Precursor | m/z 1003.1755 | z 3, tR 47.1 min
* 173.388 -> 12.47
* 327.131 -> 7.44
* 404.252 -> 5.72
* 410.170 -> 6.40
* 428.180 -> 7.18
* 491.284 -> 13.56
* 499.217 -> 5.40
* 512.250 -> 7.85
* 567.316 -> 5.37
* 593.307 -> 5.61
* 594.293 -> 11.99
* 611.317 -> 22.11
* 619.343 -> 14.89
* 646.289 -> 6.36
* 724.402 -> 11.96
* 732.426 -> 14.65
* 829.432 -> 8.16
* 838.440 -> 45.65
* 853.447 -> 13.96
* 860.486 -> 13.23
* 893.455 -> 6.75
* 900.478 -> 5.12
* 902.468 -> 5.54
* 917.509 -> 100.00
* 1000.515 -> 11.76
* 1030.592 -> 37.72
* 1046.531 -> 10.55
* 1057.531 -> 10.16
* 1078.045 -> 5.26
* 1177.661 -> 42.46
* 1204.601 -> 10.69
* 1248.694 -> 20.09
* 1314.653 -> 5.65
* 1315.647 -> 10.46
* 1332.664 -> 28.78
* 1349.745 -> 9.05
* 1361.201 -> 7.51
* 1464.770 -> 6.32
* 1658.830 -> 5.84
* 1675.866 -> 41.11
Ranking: {"ATNPGAVLEFGFQPNDTAFLGQLQSSGIK": 0.99}
Modifications: none
Monoisotopic mass: 3006.5087 Da
Error: -1.3 ppm
Bond coverage: 20 of 28
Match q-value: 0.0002
Protein match: Leucine-specific-binding protein (livK, A0A0D8FQH3)
Location: 238-266
Organism: Ferrimicrobium acidiphilum
Measured neutral mass: 3006.505 Da
Peak assignments:
int(PND)	327.131
y4	404.252
int(PNDT)	428.180
y5	491.284
int(PNDTA)	499.217
b6	512.250
int(PGAVLE)	567.316
b7-H2O	593.307
b7-NH3	594.293
b7	611.317
y6	619.343
int(PNDTAF)	646.289
b8	724.402
y7	732.426
y16-H2O²⁺	829.432
y16²⁺	838.440
b9	853.447
y8	860.486
y17-H2O²⁺	893.455
y9-NH3	900.478
y17²⁺	902.468
y9	917.509
b10	1000.515
y10	1030.592
b11	1057.531
y20²⁺	1078.045
y11	1177.661
b12	1204.601
y12	1248.694
b13-H2O	1314.653
b13-NH3	1315.647
b13	1332.664
y13	1349.745
y26²⁺	1361.201
y14	1464.770
y16-NH3	1658.830
y16	1675.866

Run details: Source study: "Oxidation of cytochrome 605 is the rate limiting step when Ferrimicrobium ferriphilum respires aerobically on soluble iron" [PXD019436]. organism=Ferrimicrobium acidiphilum DSM 19497. Sample conditions: run type: fraction series; strain: DSM 19497; material: cells; fraction: basic reverse phase fraction 03. Proteolytic enzyme: trypsin. The instrument was Orbitrap Fusion, and the fragmentation method was HCD.